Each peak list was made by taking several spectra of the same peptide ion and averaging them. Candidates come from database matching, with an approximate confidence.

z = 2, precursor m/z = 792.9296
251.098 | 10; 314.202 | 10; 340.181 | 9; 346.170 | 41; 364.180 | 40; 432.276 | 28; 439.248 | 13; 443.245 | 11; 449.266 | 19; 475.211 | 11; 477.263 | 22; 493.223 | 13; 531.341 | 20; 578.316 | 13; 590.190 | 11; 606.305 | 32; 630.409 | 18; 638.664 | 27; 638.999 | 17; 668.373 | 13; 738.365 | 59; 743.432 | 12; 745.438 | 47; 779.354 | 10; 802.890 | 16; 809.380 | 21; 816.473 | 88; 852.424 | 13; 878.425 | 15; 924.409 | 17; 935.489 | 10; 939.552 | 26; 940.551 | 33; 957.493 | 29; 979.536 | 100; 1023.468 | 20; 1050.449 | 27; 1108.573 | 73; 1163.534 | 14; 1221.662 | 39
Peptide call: YSLLEYADVVTALK (confidence 99%)
Modified residues: none; Calculated mass: 1583.8447 Da; Backbone bonds with an ion: 9 of 13; Stretches of unproven order: Y1-S2, T11-K14
Assignments:
251.098 | 10 "b2"; 314.202 | 10 "y3-NH3"; 340.181 | 9 "unknown"; 346.170 | 41 "b3-H2O"; 364.180 | 40 "b3"; 432.276 | 28 "y4"; 439.248 | 13 "unknown"; 443.245 | 11 "internal SLLE"; 449.266 | 19 "a4"; 475.211 | 11 "unknown"; 477.263 | 22 "b4"; 493.223 | 13 "unknown"; 531.341 | 20 "y5"; 578.316 | 13 "a5"; 590.190 | 11 "unknown"; 606.305 | 32 "b5"; 630.409 | 18 "y6"; 638.664 | 27 "unknown"; 638.999 | 17 "unknown"; 668.373 | 13 "unknown"; 738.365 | 59 "unknown"; 743.432 | 12 "unknown"; 745.438 | 47 "y7"; 779.354 | 10 "unknown"; 802.890 | 16 "unknown"; 809.380 | 21 "unknown"; 816.473 | 88 "y8"; 852.424 | 13 "unknown"; 878.425 | 15 "unknown"; 924.409 | 17 "unknown"; 935.489 | 10 "unknown"; 939.552 | 26 "unknown"; 940.551 | 33 "unknown"; 957.493 | 29 "unknown"; 979.536 | 100 "y9"; 1023.468 | 20 "unknown"; 1050.449 | 27 "unknown"; 1108.573 | 73 "y10"; 1163.534 | 14 "unknown"; 1221.662 | 39 "y11"

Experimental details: Organism of origin: Zea mays. Peptide fragmentation: CID.